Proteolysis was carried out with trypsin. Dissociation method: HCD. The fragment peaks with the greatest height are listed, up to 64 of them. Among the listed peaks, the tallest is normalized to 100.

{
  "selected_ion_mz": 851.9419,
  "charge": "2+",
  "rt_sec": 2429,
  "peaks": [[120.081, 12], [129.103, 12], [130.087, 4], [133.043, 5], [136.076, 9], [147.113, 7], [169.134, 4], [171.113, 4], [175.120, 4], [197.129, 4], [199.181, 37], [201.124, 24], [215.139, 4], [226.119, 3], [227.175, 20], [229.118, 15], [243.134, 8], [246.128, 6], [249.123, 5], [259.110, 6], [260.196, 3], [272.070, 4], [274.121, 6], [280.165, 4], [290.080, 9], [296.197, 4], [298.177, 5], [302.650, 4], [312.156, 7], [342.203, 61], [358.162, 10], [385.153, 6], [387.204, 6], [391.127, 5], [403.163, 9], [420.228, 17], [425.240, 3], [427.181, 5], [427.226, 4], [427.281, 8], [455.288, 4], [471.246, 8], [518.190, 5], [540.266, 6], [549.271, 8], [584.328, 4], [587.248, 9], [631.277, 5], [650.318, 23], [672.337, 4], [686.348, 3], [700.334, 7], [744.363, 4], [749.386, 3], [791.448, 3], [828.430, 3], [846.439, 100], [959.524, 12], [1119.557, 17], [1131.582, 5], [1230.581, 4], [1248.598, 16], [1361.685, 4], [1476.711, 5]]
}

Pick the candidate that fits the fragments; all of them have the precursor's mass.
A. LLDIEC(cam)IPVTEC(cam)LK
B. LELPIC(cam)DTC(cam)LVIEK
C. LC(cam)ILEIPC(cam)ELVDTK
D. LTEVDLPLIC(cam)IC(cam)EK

A, peptide LLDIEC(cam)IPVTEC(cam)LK.

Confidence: confident, 99%
What each peak is: 129.103 y1-18, 130.087 y1-17, 133.043 immonium C(cam), 147.113 y1, 169.134 int(PV-28), 197.129 int(PV), 199.181 a2, 201.124 int(VT), 215.139 int(IE-28), 227.175 b2, 229.118 int(LD), 243.134 int(IE), 246.128 int(C(cam)I-28), 260.196 y2, 272.070 int(EC(cam)-18), 274.121 int(C(cam)I), 280.165 int(PVT-18), 290.080 int(EC(cam)), 298.177 int(PVT), 342.203 b3, 358.162 int(DIE), 385.153 int(IEC(cam)-18), 391.127 int(TEC(cam)), 403.163 int(IEC(cam)), 420.228 y3, 455.288 b4, 471.246 int(LDIE), 518.190 int(DIEC(cam)), 549.271 y4, 584.328 b5, 587.248 int(PVTEC(cam)), 650.318 y5, 672.337 y11-18^2, 700.334 int(PVTEC(cam)L), 744.363 b6, 749.386 y6, 828.430 y7-18, 846.439 y7, 959.524 y8, 1119.557 y9, 1230.581 y10-18, 1248.598 y10, 1361.685 y11, 1476.711 y12